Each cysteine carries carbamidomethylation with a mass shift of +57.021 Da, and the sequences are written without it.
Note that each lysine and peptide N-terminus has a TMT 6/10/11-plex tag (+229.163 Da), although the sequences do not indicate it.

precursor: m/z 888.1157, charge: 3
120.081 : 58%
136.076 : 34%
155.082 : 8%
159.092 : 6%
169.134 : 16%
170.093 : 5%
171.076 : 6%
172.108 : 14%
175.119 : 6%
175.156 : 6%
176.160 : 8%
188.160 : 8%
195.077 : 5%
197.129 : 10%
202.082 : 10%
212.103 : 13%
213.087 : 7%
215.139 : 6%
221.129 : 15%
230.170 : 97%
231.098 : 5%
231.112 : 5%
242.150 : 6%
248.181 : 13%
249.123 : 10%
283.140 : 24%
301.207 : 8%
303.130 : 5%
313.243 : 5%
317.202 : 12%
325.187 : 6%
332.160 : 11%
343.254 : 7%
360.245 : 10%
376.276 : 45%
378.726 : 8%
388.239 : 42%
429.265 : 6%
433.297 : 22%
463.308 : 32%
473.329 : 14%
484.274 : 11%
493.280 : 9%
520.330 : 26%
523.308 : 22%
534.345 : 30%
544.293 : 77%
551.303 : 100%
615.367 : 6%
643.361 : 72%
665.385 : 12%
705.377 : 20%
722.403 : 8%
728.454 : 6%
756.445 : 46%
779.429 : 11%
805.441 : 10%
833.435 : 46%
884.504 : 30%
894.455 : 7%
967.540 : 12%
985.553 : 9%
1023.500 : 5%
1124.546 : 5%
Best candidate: AGADVLQTFTFSATEDNMASK (confident)
Precursor error: -4.1 ppm | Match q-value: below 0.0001 | Taxon: Mus musculus | Residues whose order the peaks leave open: G2-A3, F9-A13
Fragment annotation:
120.081 : 58% imm(F)
136.076 : 34% ?
155.082 : 8% ?
159.092 : 6% ?
169.134 : 16% ?
170.093 : 5% ?
171.076 : 6% ?
172.108 : 14% ?
175.119 : 6% ?
175.156 : 6% ?
176.160 : 8% ?
188.160 : 8% ?
195.077 : 5% ?
197.129 : 10% ?
202.082 : 10% ?
212.103 : 13% ?
213.087 : 7% ?
215.139 : 6% ?
221.129 : 15% ?
230.170 : 97% cleaved tag
231.098 : 5% ?
231.112 : 5% ?
242.150 : 6% ?
248.181 : 13% ?
249.123 : 10% ?
283.140 : 24% ?
301.207 : 8% b1
303.130 : 5% ?
313.243 : 5% ?
317.202 : 12% ?
325.187 : 6% ?
332.160 : 11% ?
343.254 : 7% ?
360.245 : 10% ?
376.276 : 45% y1
378.726 : 8% ?
388.239 : 42% ?
429.265 : 6% b3
433.297 : 22% ?
463.308 : 32% y2
473.329 : 14% ?
484.274 : 11% ?
493.280 : 9% ?
520.330 : 26% ?
523.308 : 22% ?
534.345 : 30% y3
544.293 : 77% b4
551.303 : 100% ?
615.367 : 6% a5
643.361 : 72% b5
665.385 : 12% y4
705.377 : 20% ?
722.403 : 8% ?
728.454 : 6% a6
756.445 : 46% b6
779.429 : 11% y5
805.441 : 10% ?
833.435 : 46% ?
884.504 : 30% b7
894.455 : 7% y6
967.540 : 12% b8-18
985.553 : 9% b8
1023.500 : 5% y7
1124.546 : 5% y8

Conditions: The origin of the sample is Mus musculus. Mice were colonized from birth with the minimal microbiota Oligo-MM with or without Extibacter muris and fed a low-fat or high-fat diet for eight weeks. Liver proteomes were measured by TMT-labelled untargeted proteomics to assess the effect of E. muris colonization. Sample conditions: material: liver. Peptides were generated by digestion with trypsin. The experiment used Q Exactive HF as its mass spectrometer.